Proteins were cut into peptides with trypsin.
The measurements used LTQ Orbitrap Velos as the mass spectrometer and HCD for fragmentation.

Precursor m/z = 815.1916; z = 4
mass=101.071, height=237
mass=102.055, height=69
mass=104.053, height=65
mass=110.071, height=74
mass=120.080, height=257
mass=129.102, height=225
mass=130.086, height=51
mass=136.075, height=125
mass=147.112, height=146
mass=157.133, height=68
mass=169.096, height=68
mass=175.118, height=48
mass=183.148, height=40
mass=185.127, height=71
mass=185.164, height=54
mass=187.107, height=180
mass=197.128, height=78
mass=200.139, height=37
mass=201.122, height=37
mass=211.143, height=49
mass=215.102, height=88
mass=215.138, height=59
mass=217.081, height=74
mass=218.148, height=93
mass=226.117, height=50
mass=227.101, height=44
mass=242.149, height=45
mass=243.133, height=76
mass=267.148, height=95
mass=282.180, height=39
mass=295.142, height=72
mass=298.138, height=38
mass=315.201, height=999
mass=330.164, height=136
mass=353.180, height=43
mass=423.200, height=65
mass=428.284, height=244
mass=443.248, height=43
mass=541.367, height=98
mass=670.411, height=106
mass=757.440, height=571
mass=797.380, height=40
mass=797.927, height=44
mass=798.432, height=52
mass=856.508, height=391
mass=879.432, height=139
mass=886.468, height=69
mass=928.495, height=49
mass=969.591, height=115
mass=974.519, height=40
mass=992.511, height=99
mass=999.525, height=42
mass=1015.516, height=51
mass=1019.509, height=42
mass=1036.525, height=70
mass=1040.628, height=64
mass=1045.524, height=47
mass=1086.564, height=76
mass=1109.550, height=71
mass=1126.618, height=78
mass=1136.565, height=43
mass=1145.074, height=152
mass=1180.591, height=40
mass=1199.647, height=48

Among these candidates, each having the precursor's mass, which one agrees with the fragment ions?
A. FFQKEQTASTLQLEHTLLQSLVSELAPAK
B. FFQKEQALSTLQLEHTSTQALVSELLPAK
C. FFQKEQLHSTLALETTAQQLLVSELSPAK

Answer B: FFQKEQALSTLQLEHTSTQALVSELLPAK.

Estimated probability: 99%
Interpreted peaks:
m/z 101.071: immonium Q
m/z 102.055: immonium E
m/z 110.071: immonium H
m/z 120.080: immonium F
m/z 129.102: y1-H2O
m/z 130.086: y1-NH3
m/z 147.112: y1
m/z 157.133: int AL-CO
m/z 169.096: int PA
m/z 183.148: int LP-CO
m/z 185.127: int AL
m/z 187.107: int VS
m/z 197.128: int TL-H2O
m/z 200.139: y2-H2O
m/z 201.122: y2-NH3
m/z 211.143: int LP
m/z 215.138: int TL
m/z 217.081: int SE
m/z 218.148: y2
m/z 242.149: int LQ
m/z 243.133: int LE
m/z 267.148: a2
m/z 282.180: int LPA
m/z 295.142: b2
m/z 315.201: y3
m/z 330.164: int SEL
m/z 423.200: b3
m/z 428.284: y4
m/z 443.248: int SELL
m/z 541.367: y5
m/z 670.411: y6
m/z 757.440: y7
m/z 856.508: y8
m/z 879.432: b7
m/z 969.591: y9
m/z 992.511: b8
m/z 1036.525: b18-H2O++
m/z 1040.628: y10
m/z 1045.524: b18++
m/z 1086.564: precursor+++
m/z 1109.550: b19++
m/z 1136.565: b20-NH3++
m/z 1145.074: b20++
m/z 1180.591: b10